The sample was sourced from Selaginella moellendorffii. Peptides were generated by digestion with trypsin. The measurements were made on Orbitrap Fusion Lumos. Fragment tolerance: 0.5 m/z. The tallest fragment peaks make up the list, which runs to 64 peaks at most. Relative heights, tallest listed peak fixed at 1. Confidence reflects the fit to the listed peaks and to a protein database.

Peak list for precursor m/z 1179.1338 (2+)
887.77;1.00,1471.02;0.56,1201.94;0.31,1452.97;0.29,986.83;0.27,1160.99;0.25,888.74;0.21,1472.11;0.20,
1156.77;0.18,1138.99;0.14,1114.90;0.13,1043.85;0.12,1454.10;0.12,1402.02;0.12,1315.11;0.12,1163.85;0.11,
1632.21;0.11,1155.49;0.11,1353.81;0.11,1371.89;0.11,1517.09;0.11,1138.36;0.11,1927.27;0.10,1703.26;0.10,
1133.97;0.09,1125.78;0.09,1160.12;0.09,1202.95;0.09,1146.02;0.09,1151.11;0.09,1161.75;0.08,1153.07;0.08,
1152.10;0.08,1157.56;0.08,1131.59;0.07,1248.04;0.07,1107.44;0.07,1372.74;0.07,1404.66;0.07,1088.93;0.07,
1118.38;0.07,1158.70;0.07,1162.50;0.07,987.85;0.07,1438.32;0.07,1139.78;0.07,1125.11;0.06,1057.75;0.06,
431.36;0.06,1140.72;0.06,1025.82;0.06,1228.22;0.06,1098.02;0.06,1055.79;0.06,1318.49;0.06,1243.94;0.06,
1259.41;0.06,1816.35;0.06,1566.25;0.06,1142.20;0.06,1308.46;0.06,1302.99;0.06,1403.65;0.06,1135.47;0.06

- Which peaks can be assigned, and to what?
  431.36 (y4), 887.77 (y8), 986.83 (y9), 1114.90 (y10), 1201.94 (y11), 1315.11 (y12), 1402.02 (y13), 1517.09 (y14), 1632.21 (y15), 1703.26 (y16), 1816.35 (y17), 1043.85 (b10), 1156.77 (b11), 1243.94 (b12), 1371.89 (b13), 1471.02 (b14), 1927.27 (b18), 1098.02 (y10-NH3), 1025.82 (b10-H2O), 1353.81 (b13-H2O), 1452.97 (b14-H2O), 888.74 (y8 13C), 987.85 (y9 13C), 1202.95 (y11 13C), 1372.74 (b13 13C), 1454.10 (b14-H2O 13C), 1472.11 (b14 13C)

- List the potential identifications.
  ELDALLADDSLSQVPFLVLGNK
Estimated confidence: high, 99%

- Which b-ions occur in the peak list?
  b10, b11, b12, b13, b14 and b18.

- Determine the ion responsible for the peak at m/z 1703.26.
  m/z 1703.26 represents y16, namely the last 16 residues (ADDSLSQVPFLVLGNK), charge 1+.

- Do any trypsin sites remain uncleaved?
  It has none.